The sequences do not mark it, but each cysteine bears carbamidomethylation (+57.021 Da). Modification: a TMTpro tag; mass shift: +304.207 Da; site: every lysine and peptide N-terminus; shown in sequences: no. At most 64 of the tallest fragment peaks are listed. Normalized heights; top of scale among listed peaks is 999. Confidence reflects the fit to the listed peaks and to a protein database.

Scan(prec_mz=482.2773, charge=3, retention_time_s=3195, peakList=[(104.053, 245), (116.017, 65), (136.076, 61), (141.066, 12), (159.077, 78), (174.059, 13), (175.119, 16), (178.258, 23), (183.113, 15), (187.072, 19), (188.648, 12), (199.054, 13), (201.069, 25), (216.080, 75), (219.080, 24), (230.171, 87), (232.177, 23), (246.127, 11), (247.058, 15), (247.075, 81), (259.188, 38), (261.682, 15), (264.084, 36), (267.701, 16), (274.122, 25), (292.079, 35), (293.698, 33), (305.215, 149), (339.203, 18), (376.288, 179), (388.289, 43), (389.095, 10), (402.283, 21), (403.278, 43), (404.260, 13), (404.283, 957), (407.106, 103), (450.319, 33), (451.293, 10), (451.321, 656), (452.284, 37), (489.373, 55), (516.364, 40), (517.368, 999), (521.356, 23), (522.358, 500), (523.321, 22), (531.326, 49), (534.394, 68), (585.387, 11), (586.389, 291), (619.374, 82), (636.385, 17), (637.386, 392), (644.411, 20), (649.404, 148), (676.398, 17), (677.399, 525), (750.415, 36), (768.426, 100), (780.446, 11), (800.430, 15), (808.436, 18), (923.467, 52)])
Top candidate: VLCMDAK
Confidence in the match: 99%
Precursor mass error: +1.8 ppm
Intensity explained: 80%
Bonds covered: 6 of 6
Protein: Succinate--CoA ligase [ADP-forming] subunit beta, mitochondrial (Sucla2, Q9Z2I9)
Residues: 268-274
Observed mass: 1443.810 Da
Residues the ladder does not order: none
Assignments:
451.321,y1
522.358,y2
261.682,y2^2+
637.386,y3
768.426,y4
404.283,b1
517.368,b2
677.399,b3
808.436,b4
923.467,b5
619.374,y3-H2O
750.415,y4-H2O
376.288,a1
489.373,a2
649.404,a3
780.446,a4
159.077,internal DA-CO
187.072,internal DA
219.080,internal MD-CO
246.127,internal LC-CO
247.075,internal MD
264.084,internal CM-CO
274.122,internal LC
292.079,internal CM
407.106,internal CMD
104.053,imm(M)
305.215,whole tag

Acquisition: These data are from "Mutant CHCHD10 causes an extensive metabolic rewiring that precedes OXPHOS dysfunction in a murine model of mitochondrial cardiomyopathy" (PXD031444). Material from Mus musculus was analysed. The sample: material: heart. The enzyme used for digestion was trypsin. Instrument and fragmentation method: Orbitrap Fusion Lumos, HCD.